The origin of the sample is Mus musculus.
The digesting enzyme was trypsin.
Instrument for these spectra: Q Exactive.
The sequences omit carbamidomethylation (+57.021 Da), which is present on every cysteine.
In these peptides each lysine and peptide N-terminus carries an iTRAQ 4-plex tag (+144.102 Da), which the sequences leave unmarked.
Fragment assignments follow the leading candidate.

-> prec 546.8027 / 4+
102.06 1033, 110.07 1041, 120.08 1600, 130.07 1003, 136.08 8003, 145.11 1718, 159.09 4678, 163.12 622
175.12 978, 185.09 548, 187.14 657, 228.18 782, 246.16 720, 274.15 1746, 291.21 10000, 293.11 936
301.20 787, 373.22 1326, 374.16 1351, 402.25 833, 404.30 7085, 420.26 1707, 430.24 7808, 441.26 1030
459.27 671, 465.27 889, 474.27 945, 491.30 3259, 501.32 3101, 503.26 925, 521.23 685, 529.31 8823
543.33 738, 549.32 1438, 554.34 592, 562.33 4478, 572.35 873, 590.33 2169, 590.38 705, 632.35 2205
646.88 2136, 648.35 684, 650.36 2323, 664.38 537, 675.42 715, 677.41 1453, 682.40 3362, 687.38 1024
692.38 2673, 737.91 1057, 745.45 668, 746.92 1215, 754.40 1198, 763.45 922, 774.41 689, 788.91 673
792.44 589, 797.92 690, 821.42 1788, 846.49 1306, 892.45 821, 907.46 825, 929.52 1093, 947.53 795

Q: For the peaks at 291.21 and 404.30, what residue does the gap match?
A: Observed difference: 113.09. Matching residue: leucine or isoleucine (L/I). Residue mass: 113.08.

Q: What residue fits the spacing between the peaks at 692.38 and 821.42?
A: The difference is 129.04, which corresponds to glutamate (E), residue mass 129.04.

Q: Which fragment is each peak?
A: 291.21 (y1 +K); 404.30 (y2 +L); 590.38 (y3 +W); 677.41 (y4 +S); 792.44 (y5 +D); 907.46 (y6 +D); 590.33 (y7++ +K); 646.88 (y8++ +L); 682.40 (y9++ +A); 746.92 (y10++ +E); 274.15 (b1 +E); 373.22 (b2 +V); 430.24 (b3 +G); 529.31 (b4 +V); 692.38 (b5 +Y); 821.42 (b6 +E); 892.45 (b7 +A); 754.40 (b11++); 797.92 (b12++ +S); 737.91 (y10-H2O++); 788.91 (b12-H2O++); 246.16 (a1); 402.25 (a3); 501.32 (a4); 664.38 (a5); 293.11 (int. YE); 503.26 (int. KDD); 572.35 (int. ALKD); 102.06 (E immonium); 136.08 (Y immonium); 159.09 (W immonium); 145.11 (cleaved tag)

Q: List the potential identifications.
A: EVGVYEALKDDSWLK
Probability: 0.99

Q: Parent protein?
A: Malate dehydrogenase, cytoplasmic (Mdh1, P14152), residues 206 to 220.

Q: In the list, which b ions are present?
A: b1, b2, b3, b4, b5, b6, b7, b11 and b12.

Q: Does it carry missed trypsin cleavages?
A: 1, located after K9.